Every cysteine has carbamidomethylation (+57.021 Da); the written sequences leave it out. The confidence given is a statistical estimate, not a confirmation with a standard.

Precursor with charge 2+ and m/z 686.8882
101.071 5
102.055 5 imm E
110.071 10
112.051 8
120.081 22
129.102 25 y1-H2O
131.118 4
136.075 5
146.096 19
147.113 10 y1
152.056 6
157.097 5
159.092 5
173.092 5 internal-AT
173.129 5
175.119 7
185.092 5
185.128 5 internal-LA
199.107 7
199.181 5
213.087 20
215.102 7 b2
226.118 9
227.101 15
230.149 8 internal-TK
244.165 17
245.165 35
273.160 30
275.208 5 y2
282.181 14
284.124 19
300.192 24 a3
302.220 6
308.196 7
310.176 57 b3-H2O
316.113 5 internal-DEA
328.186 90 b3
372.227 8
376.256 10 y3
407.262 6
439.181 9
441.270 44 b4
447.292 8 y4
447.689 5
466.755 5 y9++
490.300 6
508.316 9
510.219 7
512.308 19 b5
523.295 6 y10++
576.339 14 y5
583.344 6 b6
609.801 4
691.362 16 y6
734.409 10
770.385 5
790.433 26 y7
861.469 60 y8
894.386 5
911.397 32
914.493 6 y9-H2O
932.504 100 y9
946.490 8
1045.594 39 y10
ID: [+27.9949]-VSLLAAVDEATKK (0.80); or VS[+27.9949]LLAAVDEATKK (0.05)
Localization is not certain.
Protein: Apolipoprotein A-I (APOA1, A0A452S0P0)
Position in protein: 250-262
Neutral mass: 1371.762 Da

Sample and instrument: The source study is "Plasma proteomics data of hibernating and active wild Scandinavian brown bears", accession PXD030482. Organism(s): Ursus arctos arctos. The digesting enzyme was trypsin. Instrument used: Q Exactive HF. Fragmentation used: HCD.